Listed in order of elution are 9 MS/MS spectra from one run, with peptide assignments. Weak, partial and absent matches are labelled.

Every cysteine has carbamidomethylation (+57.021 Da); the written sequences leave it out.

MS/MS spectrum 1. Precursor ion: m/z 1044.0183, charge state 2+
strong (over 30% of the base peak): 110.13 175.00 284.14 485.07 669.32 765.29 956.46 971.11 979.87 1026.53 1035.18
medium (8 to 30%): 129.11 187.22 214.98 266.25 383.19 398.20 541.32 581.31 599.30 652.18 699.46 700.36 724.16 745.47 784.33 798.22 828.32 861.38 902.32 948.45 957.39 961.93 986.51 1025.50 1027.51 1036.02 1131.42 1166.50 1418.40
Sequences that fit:
#1 DVVEDNRQPLHN(+0.98)ALSNHK: good, 95%
Ion assignments: 110.13 imm(H), 129.11 y1-H2O+, 214.98 b2+, 284.14 y2+, 398.20 y3+, 485.07 y4+, 581.31 y5-NH3+, 652.18 b11++ or y6-NH3+, 669.32 y6+, 699.46 y12-H2O++, 745.47 b13++, 765.29 y13++, 784.33 y7+, 828.32 b7+, 902.32 b16++, 956.46 b8+, 957.39 b8+ isotope, 971.11 b17++, 986.51 y17++, 1025.50 a9+, 1035.18 prec-H2O++, 1131.42 y10+, 1166.50 b10+

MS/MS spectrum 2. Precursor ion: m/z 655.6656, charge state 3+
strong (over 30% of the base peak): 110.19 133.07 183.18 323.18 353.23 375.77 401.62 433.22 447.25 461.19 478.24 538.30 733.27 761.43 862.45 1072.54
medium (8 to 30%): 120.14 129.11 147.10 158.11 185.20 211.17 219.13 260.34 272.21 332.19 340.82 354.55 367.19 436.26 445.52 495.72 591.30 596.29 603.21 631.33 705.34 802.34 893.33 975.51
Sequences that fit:
#1 NAHICHCPITGLIW(+31.99)IK: good, 90%
Ion assignments: 110.19 imm(H), 129.11 y1-H2O+, 147.10 y1+, 158.11 a2+, 260.34 y2+, 323.18 b3+, 367.19 b6++, 436.26 b4+, 447.25 b7++, 461.19 y3-NH3+, 478.24 y3+, 495.72 b8++, 591.30 y4+, 596.29 b5+, 603.21 b10++, 631.33 b11++, 705.34 a6+, 733.27 b6+, 761.43 y6+, 862.45 y7+, 893.33 b7+, 975.51 y8+, 1072.54 y9+

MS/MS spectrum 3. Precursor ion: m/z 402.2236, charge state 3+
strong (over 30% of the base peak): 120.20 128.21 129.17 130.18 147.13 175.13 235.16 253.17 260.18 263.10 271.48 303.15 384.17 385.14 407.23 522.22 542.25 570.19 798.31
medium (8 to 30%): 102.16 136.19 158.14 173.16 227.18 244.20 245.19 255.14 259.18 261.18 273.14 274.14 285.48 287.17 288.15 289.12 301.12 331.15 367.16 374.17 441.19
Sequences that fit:
#1 (+42.01)-LREELDFLK: tentative, 60%
#2 something else: tentative, 40%
Ion assignments: 120.20 imm(F), 128.21 a1+, 147.13 y1+, 260.18 y2+, 285.48 b4++, 374.17 y6-NH3++ or y6-H2O++, 407.23 y3+, 441.19 b3+, 522.22 y4+, 570.19 b4+, 798.31 b6+

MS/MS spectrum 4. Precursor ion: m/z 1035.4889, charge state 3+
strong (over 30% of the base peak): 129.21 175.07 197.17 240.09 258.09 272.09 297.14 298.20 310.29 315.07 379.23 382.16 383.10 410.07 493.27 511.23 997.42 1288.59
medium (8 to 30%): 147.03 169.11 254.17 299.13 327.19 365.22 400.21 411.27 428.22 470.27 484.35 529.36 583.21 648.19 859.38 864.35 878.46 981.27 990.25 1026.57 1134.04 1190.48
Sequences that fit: unassigned

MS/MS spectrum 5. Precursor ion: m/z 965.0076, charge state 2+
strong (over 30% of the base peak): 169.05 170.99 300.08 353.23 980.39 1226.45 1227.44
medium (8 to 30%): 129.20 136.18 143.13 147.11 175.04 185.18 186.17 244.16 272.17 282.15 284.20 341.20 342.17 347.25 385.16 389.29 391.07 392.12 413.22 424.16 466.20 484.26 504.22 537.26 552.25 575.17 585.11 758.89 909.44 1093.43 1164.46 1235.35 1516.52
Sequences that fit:
#1 (+42.01)-GAEIPALAALAQNDYTIR: good, 85%
#2 something else: speculative, 15%
Ion assignments: 143.13 a2+, 170.99 b2+, 175.04 y1+, 272.17 a3+, 282.15 b3-H2O+, 300.08 b3+, 385.16 a4+, 389.29 y3+, 413.22 b4+, 552.25 y4+, 758.89 y14++, 909.44 y7+, 980.39 y8+, 1093.43 y9+, 1164.46 y10+

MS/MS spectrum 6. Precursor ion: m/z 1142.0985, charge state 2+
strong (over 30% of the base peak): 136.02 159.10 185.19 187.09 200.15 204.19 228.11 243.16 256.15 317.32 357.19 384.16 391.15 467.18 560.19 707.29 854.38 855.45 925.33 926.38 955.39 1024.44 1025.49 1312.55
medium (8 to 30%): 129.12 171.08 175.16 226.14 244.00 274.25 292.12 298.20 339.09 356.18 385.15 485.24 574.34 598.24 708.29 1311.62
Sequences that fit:
#1 SVSTPSAQTLSSLVAFFNQ(+0.98)LGK: tentative, 60%
#2 SVSTPSAQTLSSLVAFFN(+0.98)QLGK: speculative, 35%
The peaks do not settle the modification site.
Ion assignments (first sequence): 129.12 y1-H2O+, 159.10 a2+, 187.09 b2+, 204.19 y2+, 256.15 b3-H2O+, 274.25 b3+, 317.32 y3+, 357.19 b4-H2O+, 560.19 y5+, 707.29 y6+, 708.29 y6+ isotope, 854.38 y7+, 925.33 y8+, 955.39 b10-NH3+ or y18++, 1024.44 y9+, 1025.49 y9+ isotope, 1311.62 y12+

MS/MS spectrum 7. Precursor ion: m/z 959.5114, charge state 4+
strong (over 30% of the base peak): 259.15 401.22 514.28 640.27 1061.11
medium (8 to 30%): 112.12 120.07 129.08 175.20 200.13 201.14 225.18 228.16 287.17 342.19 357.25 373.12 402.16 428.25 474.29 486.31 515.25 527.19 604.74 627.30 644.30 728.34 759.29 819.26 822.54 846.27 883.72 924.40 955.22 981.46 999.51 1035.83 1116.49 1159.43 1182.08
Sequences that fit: unidentified

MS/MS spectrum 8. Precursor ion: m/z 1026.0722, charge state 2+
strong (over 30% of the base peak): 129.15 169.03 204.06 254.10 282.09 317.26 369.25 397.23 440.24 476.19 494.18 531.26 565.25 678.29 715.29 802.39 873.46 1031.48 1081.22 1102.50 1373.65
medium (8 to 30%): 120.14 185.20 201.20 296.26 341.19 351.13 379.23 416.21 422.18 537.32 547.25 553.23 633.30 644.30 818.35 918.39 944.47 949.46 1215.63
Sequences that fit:
#1 E(-18.01)IATPAISALASAASALDVIGK: tentative, 45%
#2 EIAT(-18.01)PAISALASAASALDVIGK: tentative, 40%
#3 something else: speculative, 15%
The peaks do not settle the modification site.
Ion assignments (first sequence): 204.06 y2+, 296.26 b3+, 317.26 y3+, 379.23 b4-H2O+, 397.23 b4+, 416.21 y4+, 476.19 b5-H2O+, 494.18 b5+, 531.26 y5+, 537.32 a6+, 547.25 b6-H2O+, 565.25 b6+, 644.30 y6+, 678.29 b7+, 715.29 y7+, 802.39 y8+, 818.35 b9-H2O+, 873.46 y9+, 944.47 y10+, 949.46 b10+, 1031.48 y11+, 1102.50 y12+, 1215.63 y13+, 1373.65 y15+

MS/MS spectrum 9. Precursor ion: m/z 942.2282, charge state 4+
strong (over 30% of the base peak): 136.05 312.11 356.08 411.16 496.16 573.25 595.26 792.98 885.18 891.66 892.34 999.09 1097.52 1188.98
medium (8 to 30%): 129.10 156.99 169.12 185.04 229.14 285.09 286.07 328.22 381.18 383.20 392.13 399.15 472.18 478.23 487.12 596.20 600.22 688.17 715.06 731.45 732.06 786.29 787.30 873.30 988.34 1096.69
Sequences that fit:
#1 GVQAMLDAVIDYLPSPVDVPAIN(+0.98)GILDDGKDTPAER: fair, 65%
#2 something else: speculative, 35%
Ion assignments: 129.10 a2+, 136.05 imm(Y), 156.99 b2+, 285.09 b3+, 356.08 b4+, 472.18 y4+, 487.12 b5+, 573.25 y5+, 600.22 b6+, 688.17 y6+, 786.29 b8+, 792.98 y23+++, 873.30 y8+, 892.34 y17++, 988.34 y9+, 999.09 y19++, 1097.52 y21++, 1188.98 y23++

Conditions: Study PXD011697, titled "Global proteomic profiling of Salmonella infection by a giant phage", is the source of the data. Taxonomy: Salmonella phage SPN3US. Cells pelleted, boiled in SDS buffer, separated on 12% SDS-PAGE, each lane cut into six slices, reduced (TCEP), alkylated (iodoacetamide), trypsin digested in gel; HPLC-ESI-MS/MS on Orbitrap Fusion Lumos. Sample conditions: material: cells; medium: M9CA medium with glucose. The protease used was trypsin. What were the spectra measured on? Orbitrap Fusion Lumos. Fragment m/z values are accurate only to about 0.5.